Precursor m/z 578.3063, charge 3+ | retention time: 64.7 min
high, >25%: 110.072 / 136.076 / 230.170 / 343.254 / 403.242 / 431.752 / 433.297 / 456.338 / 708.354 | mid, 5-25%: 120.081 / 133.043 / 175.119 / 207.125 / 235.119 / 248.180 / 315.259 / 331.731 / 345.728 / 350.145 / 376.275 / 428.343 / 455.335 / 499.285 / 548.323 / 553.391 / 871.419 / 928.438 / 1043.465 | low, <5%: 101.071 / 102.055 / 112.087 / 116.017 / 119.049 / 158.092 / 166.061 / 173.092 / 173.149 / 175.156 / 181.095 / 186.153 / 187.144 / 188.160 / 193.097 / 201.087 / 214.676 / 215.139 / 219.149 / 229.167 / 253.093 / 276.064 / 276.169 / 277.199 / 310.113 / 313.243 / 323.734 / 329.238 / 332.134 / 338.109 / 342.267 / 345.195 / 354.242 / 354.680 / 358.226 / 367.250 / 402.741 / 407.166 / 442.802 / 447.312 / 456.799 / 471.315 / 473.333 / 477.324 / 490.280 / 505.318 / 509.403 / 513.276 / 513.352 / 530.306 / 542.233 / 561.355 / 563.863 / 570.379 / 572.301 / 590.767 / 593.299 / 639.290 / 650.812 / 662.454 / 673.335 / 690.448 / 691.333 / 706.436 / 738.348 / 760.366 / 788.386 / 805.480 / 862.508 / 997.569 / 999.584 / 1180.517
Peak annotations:
376.275,y1 +K(tmt)
433.297,y2 +G
548.323,y3 +D
708.354,y4 +C(cam)
354.680,y4^2
871.419,y5 +Y
928.438,y6 +G
1043.465,y7 +N(deam)
1180.517,y8 +H
590.767,y8^2
639.290,y9^2 +P
343.254,b1 +(tmt)-L
456.338,b2 +I
553.391,b3 +P
690.448,b4 +H
345.728,b4^2
805.480,b5 +N(deam)
403.242,b5^2
431.752,b6^2 +G
593.299,b8^2 +YC(cam)
650.812,b9^2 +D
691.333,y4-17
315.259,a1
428.343,a2
662.454,a4
572.301,precursor-18^3
207.125,internal PH-28
235.119,internal PH
253.093,internal HN(deam)
276.064,internal C(cam)D
310.113,internal HN(deam)G
350.145,internal PHN(deam)
407.166,internal PHN(deam)G
110.072,imm. H
133.043,imm. C(cam)
136.076,imm. Y
230.170,tag ion
Suggested sequence: (tmt)-LIPHN(deam)GYC(cam)DGK(tmt) (very high, 99%)
Modified residues: a TMT 6/10/11-plex tag on the N-terminus, deamidation on N5, carbamidomethylation on C8 and a TMT 6/10/11-plex tag on K11
Elemental formula: C71[13C]8H123N17[15N]2O22S
Theoretical neutral mass: 1731.9020 Da
Precursor error: -2.8 ppm
Bond coverage: 10 of 10
Observed mass: 1731.897 Da
Residues whose order the peaks leave open: none

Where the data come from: The sample under study is from Bos taurus. BCA protein assay; 35 µg protein reduced (DTT), alkylated (IAA), acetone-precipitated, trypsin-digested; TMT sixplex labelling with pooled internal standard; DDA LC-MS/MS on Q Exactive. Recorded for this sample: material: serum. The sample was digested using trypsin. Note that the instrument was Q Exactive.